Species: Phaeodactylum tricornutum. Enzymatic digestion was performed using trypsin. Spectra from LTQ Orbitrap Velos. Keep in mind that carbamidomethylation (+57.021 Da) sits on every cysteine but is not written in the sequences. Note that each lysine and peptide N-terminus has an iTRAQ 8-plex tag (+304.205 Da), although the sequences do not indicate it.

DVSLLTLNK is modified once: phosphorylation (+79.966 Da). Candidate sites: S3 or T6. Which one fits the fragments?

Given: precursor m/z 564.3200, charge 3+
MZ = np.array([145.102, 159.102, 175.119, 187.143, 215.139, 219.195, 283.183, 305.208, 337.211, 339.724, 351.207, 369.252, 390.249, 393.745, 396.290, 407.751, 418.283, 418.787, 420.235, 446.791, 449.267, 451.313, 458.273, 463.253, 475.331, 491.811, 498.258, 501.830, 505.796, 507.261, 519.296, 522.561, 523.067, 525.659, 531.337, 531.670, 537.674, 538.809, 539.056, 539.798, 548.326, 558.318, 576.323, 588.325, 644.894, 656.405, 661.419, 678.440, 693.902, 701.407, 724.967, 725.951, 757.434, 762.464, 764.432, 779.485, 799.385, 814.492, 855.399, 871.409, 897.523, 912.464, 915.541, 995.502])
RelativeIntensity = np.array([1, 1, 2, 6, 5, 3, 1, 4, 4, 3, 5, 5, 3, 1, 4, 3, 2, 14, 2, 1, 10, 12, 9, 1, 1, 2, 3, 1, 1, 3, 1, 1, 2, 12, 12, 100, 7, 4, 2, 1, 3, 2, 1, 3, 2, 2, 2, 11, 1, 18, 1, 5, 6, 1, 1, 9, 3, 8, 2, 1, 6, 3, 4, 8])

The answer is S3, corresponding to DVS(+79.97)LLTLNK. Checked against y4 at 779.485, b4 at 799.385 and b5 at 912.464: S3 fits, no fit for T6.

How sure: 0.99
Annotation:
451.313  y1
283.183  y2(2+)
678.440  y3
339.724  y3(2+)
779.485  y4
390.249  y4(2+)
446.791  y5(2+)
420.235  b1
519.296  b2
799.385  b4
912.464  b5
548.326  y2-NH3
661.419  y3-NH3
762.464  y4-NH3
588.325  b3-H3PO4
701.407  b4-H3PO4
814.492  b5-H3PO4
915.541  b6-H3PO4
995.502  b6-H2O
531.670  parent-H3PO4(3+)
558.318  parent-H2O(3+)
187.143  int. LT-CO
215.139  int. LT
305.208  tag ion